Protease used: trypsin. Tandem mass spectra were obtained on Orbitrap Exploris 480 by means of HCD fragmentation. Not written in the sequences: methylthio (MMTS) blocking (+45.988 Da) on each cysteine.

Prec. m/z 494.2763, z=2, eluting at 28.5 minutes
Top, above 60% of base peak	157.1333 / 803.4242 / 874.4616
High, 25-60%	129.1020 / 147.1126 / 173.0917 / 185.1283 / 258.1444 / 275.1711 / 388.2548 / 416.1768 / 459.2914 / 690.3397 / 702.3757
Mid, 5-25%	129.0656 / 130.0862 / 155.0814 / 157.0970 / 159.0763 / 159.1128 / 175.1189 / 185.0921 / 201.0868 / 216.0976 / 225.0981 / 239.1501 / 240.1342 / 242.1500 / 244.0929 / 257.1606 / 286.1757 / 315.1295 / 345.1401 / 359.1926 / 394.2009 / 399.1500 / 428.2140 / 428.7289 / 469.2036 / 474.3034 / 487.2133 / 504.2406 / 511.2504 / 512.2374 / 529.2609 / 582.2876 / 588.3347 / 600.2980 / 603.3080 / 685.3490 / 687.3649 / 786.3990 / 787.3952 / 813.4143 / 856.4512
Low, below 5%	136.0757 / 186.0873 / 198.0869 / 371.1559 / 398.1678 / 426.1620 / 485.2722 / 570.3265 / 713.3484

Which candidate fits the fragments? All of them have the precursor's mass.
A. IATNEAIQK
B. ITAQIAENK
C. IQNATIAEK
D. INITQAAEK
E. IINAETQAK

A fits best.

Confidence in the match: 0.99
Peak identities:
  157.1333 a2
  803.4242 y7
  874.4616 y8
  185.1283 b2
  258.1444 y2-NH3
  275.1711 y2
  173.0917 internal AT
  416.1768 internal ATNE
  702.3757 y6
  129.1020 y1-H2O
  388.2548 y3
  147.1126 y1
  459.2914 y4
  257.1606 y2-H2O
  588.3347 y5
  428.7289 y8-H2O^2
  201.0868 internal EA
  856.4512 y8-H2O
  315.1295 internal NEA
  216.0976 internal TN
  130.0862 y1-NH3
  582.2876 b6-H2O
  345.1401 internal TNE
  242.1500 internal IQ
  529.2609 b5
  244.0929 internal NE
  600.2980 b6
  155.0814 internal AT-H2O
  511.2504 b5-H2O
  428.2140 internal NEAI
  512.2374 b5-NH3
  685.3490 y6-NH3
  786.3990 y7-NH3
  286.1757 b3
  570.3265 y5-H2O
  485.2722 prec-H2O^2
  198.0869 internal TN-H2O